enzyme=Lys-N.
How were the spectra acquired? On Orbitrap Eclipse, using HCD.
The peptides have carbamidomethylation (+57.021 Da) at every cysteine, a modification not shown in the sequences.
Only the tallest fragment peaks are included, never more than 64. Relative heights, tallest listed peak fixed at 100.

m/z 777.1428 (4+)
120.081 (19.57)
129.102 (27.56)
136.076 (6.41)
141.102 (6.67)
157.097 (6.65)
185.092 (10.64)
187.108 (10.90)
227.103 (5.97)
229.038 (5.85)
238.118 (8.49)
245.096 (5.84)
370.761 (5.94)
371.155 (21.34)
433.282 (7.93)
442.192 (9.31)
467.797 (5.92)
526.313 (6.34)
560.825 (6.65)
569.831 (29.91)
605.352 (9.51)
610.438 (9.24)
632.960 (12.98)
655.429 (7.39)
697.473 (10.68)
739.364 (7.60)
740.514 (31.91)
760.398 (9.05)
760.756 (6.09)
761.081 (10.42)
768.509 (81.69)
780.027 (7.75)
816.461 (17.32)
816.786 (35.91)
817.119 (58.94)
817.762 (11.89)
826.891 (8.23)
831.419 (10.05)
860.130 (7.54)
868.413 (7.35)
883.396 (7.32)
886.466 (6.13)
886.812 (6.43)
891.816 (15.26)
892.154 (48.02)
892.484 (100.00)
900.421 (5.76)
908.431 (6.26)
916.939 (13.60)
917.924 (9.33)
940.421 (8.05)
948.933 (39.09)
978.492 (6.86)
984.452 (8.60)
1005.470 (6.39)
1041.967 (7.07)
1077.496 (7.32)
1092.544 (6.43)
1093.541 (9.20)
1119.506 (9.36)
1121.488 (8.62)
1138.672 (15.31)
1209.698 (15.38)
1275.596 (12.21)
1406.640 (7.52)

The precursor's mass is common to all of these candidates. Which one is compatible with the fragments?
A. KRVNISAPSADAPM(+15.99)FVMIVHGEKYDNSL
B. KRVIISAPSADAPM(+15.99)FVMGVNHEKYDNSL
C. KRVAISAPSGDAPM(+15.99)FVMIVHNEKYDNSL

Result: B, KRVIISAPSADAPM(+15.99)FVMGVNHEKYDNSL. Matched b and y ions: 2 for A, 22 for B and 4 for C.

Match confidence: 0.95
Labelled peaks:
ion	m/z
b7+	768.509
y16++	948.933
a7+	740.514
b11++	569.831
PSAD internal	371.155
F immonium	120.081
b12+	1209.698
b11+	1138.672
y16-CH4SO++	916.939
y16+++	632.960
y11+	1275.596
b6+	697.473
b12++	605.352
y9+	1119.506
PSADA internal	442.192
b5+	610.438
y17++	984.452
y14++	826.891
y16-NH3++	940.421
b8++	433.282
y21+++	780.027
y6+	739.364
y12+	1406.640
y7+	868.413
y19++	1077.496
y18++	1041.967
b11-H2O++	560.825
Y immonium	136.076
y8+	1005.470
b9-H2O++	467.797
y15++	900.421